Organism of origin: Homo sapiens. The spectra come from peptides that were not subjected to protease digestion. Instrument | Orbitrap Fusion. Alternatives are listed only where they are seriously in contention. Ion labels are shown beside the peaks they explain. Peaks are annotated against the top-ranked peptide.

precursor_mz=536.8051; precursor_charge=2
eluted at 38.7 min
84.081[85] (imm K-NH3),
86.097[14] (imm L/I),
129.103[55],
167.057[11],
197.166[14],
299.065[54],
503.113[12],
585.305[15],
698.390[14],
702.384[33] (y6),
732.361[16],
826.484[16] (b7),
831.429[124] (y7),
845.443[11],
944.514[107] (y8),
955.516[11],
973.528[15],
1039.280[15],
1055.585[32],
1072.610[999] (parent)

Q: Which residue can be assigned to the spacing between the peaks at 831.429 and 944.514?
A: The gap amounts to 113.085; the matching residue is leucine or isoleucine (L/I) at residue mass 113.084.

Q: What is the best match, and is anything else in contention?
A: KIEARIDEV [0.99]

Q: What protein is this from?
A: RNA demethylase ALKBH5 (ALKBH5, Q6P6C2), residues 102 to 110.

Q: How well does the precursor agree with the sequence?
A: Taking 536.8035 as the calculated m/z, the error equals +3.0 ppm.

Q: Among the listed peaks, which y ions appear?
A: y6, y7 and y8.